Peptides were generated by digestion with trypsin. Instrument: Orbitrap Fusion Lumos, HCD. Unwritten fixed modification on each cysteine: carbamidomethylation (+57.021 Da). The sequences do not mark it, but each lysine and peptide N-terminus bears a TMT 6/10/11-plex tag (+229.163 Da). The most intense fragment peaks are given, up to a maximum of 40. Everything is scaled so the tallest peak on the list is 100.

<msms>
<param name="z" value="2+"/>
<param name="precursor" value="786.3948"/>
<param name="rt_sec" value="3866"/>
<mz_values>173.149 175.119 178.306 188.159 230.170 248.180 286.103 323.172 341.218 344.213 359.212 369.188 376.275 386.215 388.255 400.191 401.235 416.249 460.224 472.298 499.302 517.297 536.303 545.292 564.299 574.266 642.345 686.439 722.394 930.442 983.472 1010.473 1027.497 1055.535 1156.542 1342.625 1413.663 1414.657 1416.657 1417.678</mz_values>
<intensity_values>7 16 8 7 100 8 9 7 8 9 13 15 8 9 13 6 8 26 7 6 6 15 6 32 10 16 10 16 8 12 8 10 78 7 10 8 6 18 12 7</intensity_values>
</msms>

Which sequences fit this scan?
WEPPQTSMPNR
Confidence in the match: 99%
Competing matches: none

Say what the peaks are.
175.12 = y1 | 230.17 = whole tag | 323.17 = internal PPQ | 369.19 = y3-NH3 | 386.22 = y3 | 388.26 = a1 | 416.25 = b1 | 517.30 = a2 | 545.29 = b2 | 642.35 = b3 | 930.44 = y8 | 1010.47 = y9-NH3 | 1027.50 = y9 | 1055.54 = b7 | 1156.54 = y10

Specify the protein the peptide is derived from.
H-2 class I histocompatibility antigen, TLA(B) alpha chain (H2-T3, P14432), residues 300 to 310.

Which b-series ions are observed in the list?
b1, b2, b3 and b7.

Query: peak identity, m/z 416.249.
You are looking at b1 at m/z 416.249, which corresponds to the first residue (W), charge 1+.